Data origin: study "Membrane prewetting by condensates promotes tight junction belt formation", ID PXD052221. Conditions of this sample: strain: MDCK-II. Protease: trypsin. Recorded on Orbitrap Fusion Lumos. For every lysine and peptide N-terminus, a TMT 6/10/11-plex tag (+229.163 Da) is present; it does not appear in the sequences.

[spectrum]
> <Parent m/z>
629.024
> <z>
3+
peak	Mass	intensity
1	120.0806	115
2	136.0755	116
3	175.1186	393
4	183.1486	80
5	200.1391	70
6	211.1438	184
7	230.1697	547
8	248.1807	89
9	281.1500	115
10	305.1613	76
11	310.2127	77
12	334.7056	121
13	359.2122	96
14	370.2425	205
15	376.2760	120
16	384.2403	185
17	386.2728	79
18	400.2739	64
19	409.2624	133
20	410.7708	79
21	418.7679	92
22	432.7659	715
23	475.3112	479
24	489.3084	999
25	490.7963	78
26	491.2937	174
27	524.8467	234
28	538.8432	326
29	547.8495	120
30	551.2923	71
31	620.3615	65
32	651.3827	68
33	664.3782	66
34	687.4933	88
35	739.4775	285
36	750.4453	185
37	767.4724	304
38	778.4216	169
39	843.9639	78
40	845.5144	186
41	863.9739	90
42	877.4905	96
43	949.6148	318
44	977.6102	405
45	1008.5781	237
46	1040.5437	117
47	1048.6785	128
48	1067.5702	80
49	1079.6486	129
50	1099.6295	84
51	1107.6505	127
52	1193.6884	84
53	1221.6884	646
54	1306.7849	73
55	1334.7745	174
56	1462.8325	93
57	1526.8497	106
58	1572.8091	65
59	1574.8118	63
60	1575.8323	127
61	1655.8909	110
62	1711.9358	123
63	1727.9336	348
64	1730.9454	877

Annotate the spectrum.
mz,ion
175.1186,y1
551.2923,y4
664.3782,y5
778.4216,y6
877.4905,y7
1040.5437,y8
1526.8497,y10
359.2122,b1
845.5144,b3
1008.5781,b4
1107.6505,b5
1221.6884,b6
1334.7745,b7
1462.8325,b8
305.1613,y2-17
1079.6486,a5
1193.6884,a6
1306.7849,a7
120.0806,imm(F)
136.0755,imm(Y)
230.1697,cleaved tag

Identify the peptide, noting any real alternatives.
EKEYVNIQTFR (0.99)

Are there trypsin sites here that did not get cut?
1, located after K2.